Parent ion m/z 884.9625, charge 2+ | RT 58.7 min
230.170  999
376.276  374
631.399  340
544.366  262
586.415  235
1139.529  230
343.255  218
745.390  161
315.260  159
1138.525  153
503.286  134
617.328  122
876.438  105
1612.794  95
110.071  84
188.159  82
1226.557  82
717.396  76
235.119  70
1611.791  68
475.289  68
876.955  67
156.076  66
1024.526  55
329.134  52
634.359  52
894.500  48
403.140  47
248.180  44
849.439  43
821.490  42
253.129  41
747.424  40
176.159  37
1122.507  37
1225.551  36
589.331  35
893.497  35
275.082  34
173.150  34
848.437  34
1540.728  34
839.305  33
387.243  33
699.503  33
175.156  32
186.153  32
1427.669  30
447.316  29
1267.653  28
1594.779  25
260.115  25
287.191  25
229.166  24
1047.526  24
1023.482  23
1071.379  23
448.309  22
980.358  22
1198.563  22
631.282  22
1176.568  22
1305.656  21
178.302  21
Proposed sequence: [TMT6plex]-LC[Carbamidomethyl]NQMFDSPAK[TMT6plex]
Probability correct: 0.99
Elemental formula: C71[13C]8H127N17[15N]2O22S2
Matched intensity: 62%
Backbone bonds with an ion: 9 of 10
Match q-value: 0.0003
Measured neutral mass: 1767.910 Da
Peak annotations:
- y(1), 376.276
- y(2), 447.316
- y(3), 544.366
- y(4), 631.399
- y(6), 893.497
- y(7), 1024.526
- b(1), 343.255
- b(2), 503.286
- b(3), 617.328
- b(4), 745.390
- b(5), 876.438
- b(7), 1138.525
- b(8), 1225.551
- a(1), 315.260
- a(2), 475.289
- a(3), 589.331
- a(4), 717.396
- a(5), 848.437
- internal C[Carbamidomethyl]N, 275.082
- internal C[Carbamidomethyl]NQ, 403.140
- cleaved tag, 230.170

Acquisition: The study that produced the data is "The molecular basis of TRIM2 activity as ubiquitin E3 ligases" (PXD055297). The study covers Homo sapiens and Mus musculus. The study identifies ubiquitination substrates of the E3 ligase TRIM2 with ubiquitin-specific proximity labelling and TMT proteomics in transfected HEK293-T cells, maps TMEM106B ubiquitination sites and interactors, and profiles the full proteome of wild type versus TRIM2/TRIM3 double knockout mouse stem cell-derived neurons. Conditions of this sample: method: TMT isobaric labelling, high pH reversed-phase fractionation, nanoLC-MS/MS DDA; fraction: fraction 3. The digesting enzyme was trypsin. Fragmented by HCD.